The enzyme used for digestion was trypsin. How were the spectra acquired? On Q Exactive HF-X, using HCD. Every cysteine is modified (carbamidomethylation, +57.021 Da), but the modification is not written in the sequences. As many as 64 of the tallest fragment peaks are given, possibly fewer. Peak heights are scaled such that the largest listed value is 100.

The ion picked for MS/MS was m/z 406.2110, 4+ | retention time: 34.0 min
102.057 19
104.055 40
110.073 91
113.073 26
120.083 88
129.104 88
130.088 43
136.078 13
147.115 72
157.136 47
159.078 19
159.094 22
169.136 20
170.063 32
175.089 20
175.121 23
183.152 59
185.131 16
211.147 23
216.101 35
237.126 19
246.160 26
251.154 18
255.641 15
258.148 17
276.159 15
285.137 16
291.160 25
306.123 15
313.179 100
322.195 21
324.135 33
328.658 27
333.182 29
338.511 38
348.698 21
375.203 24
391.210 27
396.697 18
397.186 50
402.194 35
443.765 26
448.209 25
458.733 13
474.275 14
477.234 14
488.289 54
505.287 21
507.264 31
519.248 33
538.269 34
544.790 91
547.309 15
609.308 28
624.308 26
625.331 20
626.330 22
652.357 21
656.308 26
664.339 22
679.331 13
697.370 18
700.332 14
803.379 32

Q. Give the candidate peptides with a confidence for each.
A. AIHSEAPIFHAN[Deamidated]GEK
ID confidence: 99%

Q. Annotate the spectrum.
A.
- imm(H), 110.073
- imm(F), 120.083
- y1-H2O, 129.104
- y1, 147.115
- a2, 157.136
- y1-NH3, 130.088
- y9^3, 338.511
- y7^2, 402.194
- b5, 538.269
- int(HAN[Deamidated]), 324.135
- y5, 519.248
- y7, 803.379
- y9^2, 507.264
- y3, 333.182
- b6, 609.308
- b4-H2O, 391.210
- y6^2, 328.658
- y6, 656.308
- y4, 448.209
- b3, 322.195
- imm(E), 102.057
- y2-H2O, 258.148
- b2, 185.131
- y2, 276.159
- y8^2, 458.733

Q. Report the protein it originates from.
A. PTS fructose transporter subunit IIC (CKN69_07615, A0A7Z8CYA2, Carnobacterium divergens), residues 269 to 283.

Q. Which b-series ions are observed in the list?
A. b2, b3, b5 and b6.

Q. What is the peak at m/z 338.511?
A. For m/z 338.511, the assignment is y9^3: the last 9 residues (PIFHANGEK), charge 3+.